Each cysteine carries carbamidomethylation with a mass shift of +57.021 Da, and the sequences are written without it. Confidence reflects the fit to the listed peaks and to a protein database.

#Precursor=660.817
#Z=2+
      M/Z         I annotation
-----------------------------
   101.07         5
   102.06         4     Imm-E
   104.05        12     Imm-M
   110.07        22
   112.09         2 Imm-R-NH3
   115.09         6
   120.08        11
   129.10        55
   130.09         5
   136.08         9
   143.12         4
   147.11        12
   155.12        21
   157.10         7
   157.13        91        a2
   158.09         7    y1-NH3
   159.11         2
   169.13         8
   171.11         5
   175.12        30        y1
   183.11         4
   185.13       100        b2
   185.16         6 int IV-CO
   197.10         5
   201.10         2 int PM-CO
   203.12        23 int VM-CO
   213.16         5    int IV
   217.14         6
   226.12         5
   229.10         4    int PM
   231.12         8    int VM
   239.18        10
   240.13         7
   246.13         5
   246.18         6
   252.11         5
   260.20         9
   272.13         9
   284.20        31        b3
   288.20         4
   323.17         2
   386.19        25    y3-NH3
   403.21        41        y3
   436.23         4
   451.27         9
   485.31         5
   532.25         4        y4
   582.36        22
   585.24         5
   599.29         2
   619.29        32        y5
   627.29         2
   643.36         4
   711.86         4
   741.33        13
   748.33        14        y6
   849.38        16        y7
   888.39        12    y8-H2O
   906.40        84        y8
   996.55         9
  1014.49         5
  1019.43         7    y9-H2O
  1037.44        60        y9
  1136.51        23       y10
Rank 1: AIVMGTESEPMR (0.99)
Formula: C54H93N15O19S2
Theoretical neutral mass: 1319.6214 Da
Explained intensity: 66%

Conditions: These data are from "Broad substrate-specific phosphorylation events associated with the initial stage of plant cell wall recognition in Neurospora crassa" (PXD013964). Taxon: Neurospora crassa. The sample: strain: FGSC 2489; genotype: wild type; medium: Vogel's salts, pre-grown on 2% sucrose; treatment: D-xylose; dose: 2 mM; time: 2 minute. Protein cleavage by trypsin. The data come from Q Exactive.